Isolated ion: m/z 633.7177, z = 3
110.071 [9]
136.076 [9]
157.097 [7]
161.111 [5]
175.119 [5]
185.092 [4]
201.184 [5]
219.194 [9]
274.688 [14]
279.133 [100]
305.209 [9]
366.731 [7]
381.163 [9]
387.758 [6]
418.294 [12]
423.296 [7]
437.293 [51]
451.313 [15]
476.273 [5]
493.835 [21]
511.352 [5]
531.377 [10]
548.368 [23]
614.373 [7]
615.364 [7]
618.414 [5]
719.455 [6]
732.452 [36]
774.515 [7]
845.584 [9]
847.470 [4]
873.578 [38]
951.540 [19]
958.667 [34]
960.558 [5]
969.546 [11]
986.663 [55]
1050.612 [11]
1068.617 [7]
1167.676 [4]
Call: (itraq8)-ILSTYSVVPSPK(itraq8)
Confidence: 0.99
Molecular formula: C74[13C]14H147N19[15N]2O24; Monoisotopic mass: 1898.1338 Da; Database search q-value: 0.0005; Observed mass: 1898.131 Da; Order taken from the database: Y5-S6, P9-S10
Assigned peaks:
  451.313 y1
  548.368 y2
  274.688 y2 2+
  732.452 y4
  366.731 y4 2+
  418.294 b1
  531.377 b2
  618.414 b3
  719.455 b4
  969.546 b6
  1068.617 b7
  1167.676 b8
  951.540 b6-H2O
  1050.612 b7-H2O
  136.076 Imm-Y
  305.209 intact tag

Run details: The sample comes from Phaeodactylum tricornutum. Conditions of this sample: material: cells. The digestion used trypsin. Instrument | LTQ Orbitrap Velos.